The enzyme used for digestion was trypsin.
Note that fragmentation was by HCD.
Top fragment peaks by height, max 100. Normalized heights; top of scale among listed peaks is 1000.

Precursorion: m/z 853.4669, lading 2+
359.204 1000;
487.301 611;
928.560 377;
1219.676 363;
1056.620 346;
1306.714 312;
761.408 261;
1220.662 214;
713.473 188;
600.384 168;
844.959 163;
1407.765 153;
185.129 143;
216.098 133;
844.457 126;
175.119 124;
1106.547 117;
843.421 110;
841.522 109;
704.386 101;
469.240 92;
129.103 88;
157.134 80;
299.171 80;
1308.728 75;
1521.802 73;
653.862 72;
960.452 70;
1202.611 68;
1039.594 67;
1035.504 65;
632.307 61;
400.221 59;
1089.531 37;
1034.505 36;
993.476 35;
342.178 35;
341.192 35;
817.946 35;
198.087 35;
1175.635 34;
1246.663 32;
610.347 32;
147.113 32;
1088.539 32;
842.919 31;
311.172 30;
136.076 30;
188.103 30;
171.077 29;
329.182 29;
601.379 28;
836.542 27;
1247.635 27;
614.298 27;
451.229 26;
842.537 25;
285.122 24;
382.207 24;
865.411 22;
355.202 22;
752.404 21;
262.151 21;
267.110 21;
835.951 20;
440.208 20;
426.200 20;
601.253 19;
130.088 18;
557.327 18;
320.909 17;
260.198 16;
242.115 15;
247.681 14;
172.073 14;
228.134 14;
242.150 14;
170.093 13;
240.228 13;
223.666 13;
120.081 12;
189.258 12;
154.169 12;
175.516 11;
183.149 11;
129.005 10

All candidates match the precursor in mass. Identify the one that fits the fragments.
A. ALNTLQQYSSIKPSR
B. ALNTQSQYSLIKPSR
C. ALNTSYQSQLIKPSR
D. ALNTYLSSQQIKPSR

Candidate C: ALNTSYQSQLIKPSR. b and y ions matched: 16 for A, 18 for B, 24 for C and 16 for D.

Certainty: 0.99
Fragment annotation: y3 359.204, y4 487.301, y8 928.560, y10 1219.676, y9 1056.620, y11 1306.714, y13++ 761.408, y6 713.473, y5 600.384, p-NH3++ 844.959, y12 1407.765, b2 185.129, internal NT 216.098, p-H2O++ 844.457, y1 175.119, b10 1106.547, y7 841.522, y12++ 704.386, b5-H2O 469.240, a2 157.134, b3 299.171, y13 1521.802, y11++ 653.862, b11-NH3 1202.611, y9-NH3 1039.594, b6-H2O 632.307, b4 400.221, b10-NH3 1089.531, b9 993.476, y3-NH3 342.178, y3-H2O 341.192, y14++ 817.946, internal NT-H2O 198.087, y10++ 610.347, b10-H2O 1088.539, internal LNT-H2O 311.172, Imm-Y 136.076, internal NT-CO 188.103, internal LNT 329.182, b4-H2O 382.207, b8 865.411, y13-H2O++ 752.404, y2 262.151, internal LN 228.134, internal QL 242.150